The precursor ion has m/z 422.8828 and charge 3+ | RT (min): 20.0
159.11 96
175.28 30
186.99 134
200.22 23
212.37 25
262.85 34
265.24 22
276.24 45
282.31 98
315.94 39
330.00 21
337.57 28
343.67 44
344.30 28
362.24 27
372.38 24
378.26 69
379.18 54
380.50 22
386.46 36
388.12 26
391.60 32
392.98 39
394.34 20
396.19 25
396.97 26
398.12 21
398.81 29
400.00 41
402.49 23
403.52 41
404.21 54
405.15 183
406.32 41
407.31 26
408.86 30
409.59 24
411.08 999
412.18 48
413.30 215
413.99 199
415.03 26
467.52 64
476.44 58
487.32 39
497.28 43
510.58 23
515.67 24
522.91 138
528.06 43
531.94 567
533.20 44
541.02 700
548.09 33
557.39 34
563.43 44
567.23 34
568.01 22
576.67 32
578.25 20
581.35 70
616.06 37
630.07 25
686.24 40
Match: DAEKLEGTFTR (almost certain)
Precursor mass error: +1.1 ppm; Protein match: Small ribosomal subunit protein uS4 (rpsD, P21466); Location: 168-178; Precursor neutral mass: 1265.627 Da; Specificity: one end was not made by the enzyme; Residues whose order the peaks leave open: D1-A2, E3-L5, G7-F9, T10-R11
Peak labels: 276.24 (y2); 581.35 (y5); 541.02 (y9++); 186.99 (b2); 557.39 (b5); 405.15 (y3-H2O); 282.31 (y5-H2O++); 531.94 (y9-H2O++); 413.99 (b8-H2O++); 159.11 (a2)

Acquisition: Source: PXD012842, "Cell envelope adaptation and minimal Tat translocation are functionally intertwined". The sample was obtained from Bacillus subtilis subsp. subtilis. The study asks whether the minimal Tat translocase TatAyCy of Bacillus subtilis recruits additional cellular proteins. TatAyCy was purified by affinity chromatography and gel filtration, and co-purified proteins in a gel band were identified by mass spectrometry. Protease for the digest: trypsin. Acquired on LTQ Orbitrap with CID. Fragment m/z values are accurate only to about 0.5.